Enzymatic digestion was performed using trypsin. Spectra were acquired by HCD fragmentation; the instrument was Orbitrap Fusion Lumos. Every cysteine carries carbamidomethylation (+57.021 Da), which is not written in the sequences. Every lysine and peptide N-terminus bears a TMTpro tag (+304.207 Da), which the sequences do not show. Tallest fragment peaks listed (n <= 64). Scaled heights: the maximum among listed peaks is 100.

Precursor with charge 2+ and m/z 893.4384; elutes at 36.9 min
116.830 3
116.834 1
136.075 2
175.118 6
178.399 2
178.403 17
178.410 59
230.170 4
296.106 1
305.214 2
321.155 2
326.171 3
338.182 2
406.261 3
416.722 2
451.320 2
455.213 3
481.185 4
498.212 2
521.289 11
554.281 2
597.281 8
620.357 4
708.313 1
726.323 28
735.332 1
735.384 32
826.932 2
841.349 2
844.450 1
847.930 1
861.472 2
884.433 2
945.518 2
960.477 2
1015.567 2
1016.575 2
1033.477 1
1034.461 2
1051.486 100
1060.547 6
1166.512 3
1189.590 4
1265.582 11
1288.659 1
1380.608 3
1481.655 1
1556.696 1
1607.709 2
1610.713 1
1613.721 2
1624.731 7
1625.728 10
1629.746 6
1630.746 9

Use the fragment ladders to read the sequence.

Since the precursor at m/z 893.4384 has charge 2+, its neutral mass is 1784.862 Da.

The y ions, taken from the C-terminus, build up from water plus a proton (19.018):
y1 175.118: +156.100 = R
y2 338.182: +163.064 = Y
y3 498.212: +160.030 = C(+57.02)
y4 597.281: +99.069 = V
y5 726.323: +129.042 = E
y6 841.349: +115.026 = D
y8 1051.486: +210.137 = a gap consistent with L/I + P
y9 1166.512: +115.026 = D
y10 1265.582: +99.070 = V
y11 1380.608: +115.026 = D
MH+ - last y ion: 405.26 = T with the terminal +304.21

b ions, from the N-terminus, starting at a proton (1.007):
b1 406.261: +405.254 = T with the terminal +304.21
b2 521.289: +115.028 = D
b3 620.357: +99.068 = V
b4 735.384: +115.027 = D
b6 945.518: +210.134 = a gap consistent with L/I + P
b7 1060.547: +115.029 = D
b8 1189.590: +129.043 = E
b9 1288.659: +99.069 = V
Delta (MH+ - H2O - last b): 479.20 = residues left unassigned

Sequence with mass gaps: TDVD[gap 210.134]DEVCYR.

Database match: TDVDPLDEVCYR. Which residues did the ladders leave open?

PL weighs 210.137, for the gap of 210.134.
Its calculated mass is 1784.858 Da, and the precursor gives 1784.862.

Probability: 0.99
Peak annotations: 136.075 imm(Y); 175.118 y1; 305.214 whole tag; 321.155 y2-NH3; 326.171 int DPL; 338.182 y2; 406.261 b1; 455.213 int PLDE; 481.185 y3-NH3; 498.212 y3; 521.289 b2; 554.281 int PLDEV; 597.281 y4; 620.357 b3; 708.313 y5-H2O; 726.323 y5; 735.384 b4; 841.349 y6; 884.433 precursor-H2O++; 945.518 b6; 1033.477 y8-H2O; 1034.461 y8-NH3; 1051.486 y8; 1060.547 b7; 1166.512 y9; 1189.590 b8; 1265.582 y10; 1288.659 b9; 1380.608 y11